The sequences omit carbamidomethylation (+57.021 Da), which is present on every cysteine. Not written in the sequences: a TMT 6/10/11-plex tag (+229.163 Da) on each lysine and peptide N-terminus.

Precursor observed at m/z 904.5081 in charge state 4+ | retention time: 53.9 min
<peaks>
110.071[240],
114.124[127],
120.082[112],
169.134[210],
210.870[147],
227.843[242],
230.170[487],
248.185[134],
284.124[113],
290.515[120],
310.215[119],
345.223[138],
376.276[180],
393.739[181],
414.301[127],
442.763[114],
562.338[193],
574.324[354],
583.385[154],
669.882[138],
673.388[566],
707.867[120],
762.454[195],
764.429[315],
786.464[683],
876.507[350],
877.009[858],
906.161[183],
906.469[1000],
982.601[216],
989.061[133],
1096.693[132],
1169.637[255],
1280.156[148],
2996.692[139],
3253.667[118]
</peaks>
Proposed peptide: IACVLPVLMDGIQSHPQKPFYTVGEK
Confidence in the match: fairly high, 90%
Modifications: only the fixed ones
Chemical formula: C157[13C]12H271N36[15N]3O43S2
Backbone bonds with an ion: 8 of 25
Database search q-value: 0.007
Protein's organism: Homo sapiens
Measured neutral mass: 3614.003 Da
Order not fixed by the main ion series: I1-C3, L5-V7, L8-H15, P16-K18, P19-Y21, T22-V23, G24-E25
Annotated peaks:
ion	m/z
imm(H)	110.071
imm(F)	120.082
cleaved tag	230.170
y1	376.276
y3	562.338
b3	574.324
b4	673.388
y5	762.454
y11++	876.507
b7	982.601
y8	1169.637

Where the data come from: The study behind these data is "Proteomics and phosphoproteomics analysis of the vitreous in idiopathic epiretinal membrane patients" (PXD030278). The analysed material came from Homo sapiens. Recorded for this sample: material: vitreous humor. Proteolytic enzyme: trypsin. The measurements used Orbitrap Exploris 480 as the mass spectrometer and HCD for fragmentation.